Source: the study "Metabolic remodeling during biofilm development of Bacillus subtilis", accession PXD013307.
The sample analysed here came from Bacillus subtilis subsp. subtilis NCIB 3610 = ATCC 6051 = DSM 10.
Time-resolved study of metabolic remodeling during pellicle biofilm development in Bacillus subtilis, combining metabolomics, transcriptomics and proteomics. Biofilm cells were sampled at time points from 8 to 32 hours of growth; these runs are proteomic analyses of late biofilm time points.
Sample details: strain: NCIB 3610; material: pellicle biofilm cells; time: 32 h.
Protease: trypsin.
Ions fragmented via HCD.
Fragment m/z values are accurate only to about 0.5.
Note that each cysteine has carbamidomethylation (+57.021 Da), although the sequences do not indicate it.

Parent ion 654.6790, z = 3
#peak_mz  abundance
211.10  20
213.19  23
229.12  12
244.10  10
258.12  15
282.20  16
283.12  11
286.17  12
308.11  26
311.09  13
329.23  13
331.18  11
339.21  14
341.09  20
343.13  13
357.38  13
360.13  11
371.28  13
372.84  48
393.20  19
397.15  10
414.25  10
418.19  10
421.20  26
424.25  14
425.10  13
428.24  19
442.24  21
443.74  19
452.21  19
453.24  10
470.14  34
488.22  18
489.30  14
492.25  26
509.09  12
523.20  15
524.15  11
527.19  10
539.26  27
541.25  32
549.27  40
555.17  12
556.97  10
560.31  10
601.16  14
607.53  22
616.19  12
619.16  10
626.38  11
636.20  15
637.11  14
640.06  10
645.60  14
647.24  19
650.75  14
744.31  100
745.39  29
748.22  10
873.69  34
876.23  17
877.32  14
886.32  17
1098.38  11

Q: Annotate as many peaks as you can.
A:
331.18  y3
418.19  y4
489.30  y5
560.31  y6
647.24  y7
744.31  y8
372.84  y8(2+)
607.53  y12(2+)
650.75  y13(2+)
211.10  b2
308.11  b3
421.20  b4
492.25  b5
549.27  b6
393.20  a4
745.39  y8 13C

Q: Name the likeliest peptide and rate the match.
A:
1. [Gln->pyro-Glu]-QVPIAGLSPDQEPSAASLAK, firm, 99%

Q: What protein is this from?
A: High-affinity zinc uptake system protein ZnuA (znuA, O34966), residues 226 to 245.

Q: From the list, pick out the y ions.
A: y3, y4, y5, y6, y7, y8, y12 and y13.

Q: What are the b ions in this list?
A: b2, b3, b4, b5 and b6.

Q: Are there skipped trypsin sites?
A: None.